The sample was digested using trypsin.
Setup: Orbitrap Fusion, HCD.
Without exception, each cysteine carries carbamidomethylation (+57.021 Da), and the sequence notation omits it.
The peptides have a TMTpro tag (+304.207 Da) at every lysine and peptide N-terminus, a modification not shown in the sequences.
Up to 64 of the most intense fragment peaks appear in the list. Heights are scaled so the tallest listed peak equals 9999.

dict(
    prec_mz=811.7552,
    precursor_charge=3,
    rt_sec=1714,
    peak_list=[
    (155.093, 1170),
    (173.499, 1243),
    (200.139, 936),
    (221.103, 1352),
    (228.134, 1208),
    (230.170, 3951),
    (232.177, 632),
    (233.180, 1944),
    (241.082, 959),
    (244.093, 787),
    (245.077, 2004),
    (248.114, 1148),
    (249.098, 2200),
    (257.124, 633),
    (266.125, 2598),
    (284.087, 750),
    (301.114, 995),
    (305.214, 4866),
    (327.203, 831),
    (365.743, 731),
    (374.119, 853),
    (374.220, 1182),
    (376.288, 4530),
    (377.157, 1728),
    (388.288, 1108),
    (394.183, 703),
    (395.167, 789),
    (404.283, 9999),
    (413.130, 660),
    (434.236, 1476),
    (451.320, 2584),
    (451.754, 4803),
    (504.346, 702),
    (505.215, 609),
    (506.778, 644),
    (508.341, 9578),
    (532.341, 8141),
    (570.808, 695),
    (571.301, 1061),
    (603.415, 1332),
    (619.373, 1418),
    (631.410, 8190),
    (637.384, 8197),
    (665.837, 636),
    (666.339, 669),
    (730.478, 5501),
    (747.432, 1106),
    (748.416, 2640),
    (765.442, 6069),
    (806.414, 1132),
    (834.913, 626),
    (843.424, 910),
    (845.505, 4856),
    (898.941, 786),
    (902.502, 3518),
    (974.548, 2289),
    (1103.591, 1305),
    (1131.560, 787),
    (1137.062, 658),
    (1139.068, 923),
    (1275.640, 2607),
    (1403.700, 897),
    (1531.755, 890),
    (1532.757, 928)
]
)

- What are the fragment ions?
  - b1+, 404.28
- y2+, 508.34
- y3+, 637.38
- b3+, 631.41
- b2+, 532.34
- y4+, 765.44
- b4+, 730.48
- intact tag, 305.21
- b5+, 845.51
- y5++, 451.75
- a1+, 376.29
- y5+, 902.50
- y4-NH3+, 748.42
- b9+, 1275.64
- internal QH, 266.13
- y1+, 451.32
- b6+, 974.55
- internal DE, 245.08
- internal HQE-H2O, 377.16
- y3-H2O+, 619.37
- a3+, 603.42
- b7+, 1103.59
- internal QV, 228.13
- y4-H2O++, 374.22
- y4-H2O+, 747.43
- y7-NH3++, 571.30
- internal GDQ, 301.11
- internal QV-CO, 200.14
- b11+ isotope, 1532.76
- b10+, 1403.70
- b11+, 1531.76
- internal DEE, 374.12
- internal QVV, 327.20
- internal HQE, 395.17
- internal DQ, 244.09
- b13++, 898.94
- internal QQH, 394.18
- a2+, 504.35
- y7-H2O++, 570.81
- y9++ isotope, 666.34
- y6-H2O++, 506.78
- y9++, 665.84
- internal QQ, 257.12
- b12++, 834.91

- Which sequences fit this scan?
  VQVVDEEGDQQHQEGK
Posterior probability: 99%
Alternatives: nothing close

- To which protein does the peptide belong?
  Sp3 transcription factor (Sp3, A0A8I6A0B6), residues 578 to 593.

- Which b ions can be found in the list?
  b1, b2, b3, b4, b5, b6, b7, b9, b10, b11, b12 and b13.

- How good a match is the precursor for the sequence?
  Since the calculated m/z is 811.7549, the error works out to +0.4 ppm.

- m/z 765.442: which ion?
  At m/z 765.442 the ion is y4+, which denotes the last 4 residues (QEGK), charge 1+.